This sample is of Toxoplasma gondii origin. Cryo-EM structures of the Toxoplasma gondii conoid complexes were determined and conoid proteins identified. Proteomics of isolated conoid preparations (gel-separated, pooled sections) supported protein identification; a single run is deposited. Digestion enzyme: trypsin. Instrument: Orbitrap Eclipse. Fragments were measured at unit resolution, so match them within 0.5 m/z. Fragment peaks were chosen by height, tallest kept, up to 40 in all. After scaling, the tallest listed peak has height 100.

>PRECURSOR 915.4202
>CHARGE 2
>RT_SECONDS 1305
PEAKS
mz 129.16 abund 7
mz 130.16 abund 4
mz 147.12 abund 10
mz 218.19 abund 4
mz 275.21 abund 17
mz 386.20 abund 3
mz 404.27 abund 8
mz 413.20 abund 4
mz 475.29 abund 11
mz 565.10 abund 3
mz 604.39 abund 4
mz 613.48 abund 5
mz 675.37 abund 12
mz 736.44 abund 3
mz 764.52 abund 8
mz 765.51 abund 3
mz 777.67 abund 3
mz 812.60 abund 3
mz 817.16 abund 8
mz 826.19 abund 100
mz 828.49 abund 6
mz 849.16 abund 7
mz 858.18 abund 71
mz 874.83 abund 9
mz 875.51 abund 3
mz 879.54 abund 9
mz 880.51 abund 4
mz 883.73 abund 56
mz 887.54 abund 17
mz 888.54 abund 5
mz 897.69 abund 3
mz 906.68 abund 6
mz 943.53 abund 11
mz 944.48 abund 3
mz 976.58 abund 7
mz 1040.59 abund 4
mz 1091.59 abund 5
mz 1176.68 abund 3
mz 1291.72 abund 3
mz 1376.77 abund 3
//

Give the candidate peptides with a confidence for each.
1. DPM[Oxidation]REGLQPDAEAEGAK (confidence 99%)

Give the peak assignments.
129.16: y1-H2O
147.12: y1
218.19: y2
275.21: y3
386.20: y4-H2O
404.27: y4
475.29: y5
565.10: y11^2+
604.39: y6
675.37: y7
858.18: y16^2+
887.54: y9
888.54: y9 isotope
906.68: parent-H2O^2+
943.53: b8
944.48: b8 isotope
1040.59: b9

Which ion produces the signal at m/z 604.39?
m/z 604.39 is assigned as y6, that is, the last 6 residues (EAEGAK), charge 1+.

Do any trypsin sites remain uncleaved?
1, located after R4.

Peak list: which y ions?
y1, y2, y3, y4, y5, y6, y7, y9, y11 and y16.

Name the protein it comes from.
Uncharacterized protein (TGME49_225020, S8G5Q1), residues 376 to 392.